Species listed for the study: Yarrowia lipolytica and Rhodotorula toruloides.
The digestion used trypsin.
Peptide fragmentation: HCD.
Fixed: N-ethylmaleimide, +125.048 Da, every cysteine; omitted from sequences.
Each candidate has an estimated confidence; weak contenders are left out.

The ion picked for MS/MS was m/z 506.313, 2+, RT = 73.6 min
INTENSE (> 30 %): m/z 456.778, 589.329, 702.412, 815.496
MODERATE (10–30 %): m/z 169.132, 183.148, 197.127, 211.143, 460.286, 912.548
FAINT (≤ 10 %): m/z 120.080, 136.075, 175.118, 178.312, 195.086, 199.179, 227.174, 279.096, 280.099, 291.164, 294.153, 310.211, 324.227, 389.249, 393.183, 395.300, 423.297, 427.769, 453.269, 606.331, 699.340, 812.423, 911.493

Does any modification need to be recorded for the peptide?
No.

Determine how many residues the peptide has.
9 residues.

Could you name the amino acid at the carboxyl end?
Arginine (R).

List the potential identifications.
VPLIEATIR
Assignment confidence: firm

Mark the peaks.
- 169.13: a2
- 175.12: y1
- 183.15: int. PL-CO
- 197.13: b2
- 199.18: int. LI-CO
- 211.14: int. PL
- 227.17: int. LI
- 310.21: b3
- 324.23: int. PLI
- 389.25: y3
- 395.30: a4
- 423.30: b4
- 453.27: int. PLIE
- 456.78: y8++
- 460.29: y4
- 589.33: y5
- 702.41: y6
- 815.50: y7
- 912.55: y8

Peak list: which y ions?
y1, y3, y4, y5, y6, y7 and y8.

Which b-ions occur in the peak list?
b2, b3 and b4.

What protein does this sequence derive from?
Nonsense-mediated mRNA decay protein (Rt10032_c02g0863, A0A511KA65, Rhodotorula toruloides), residues 682 to 690; it is shared, with other genes numbering 2.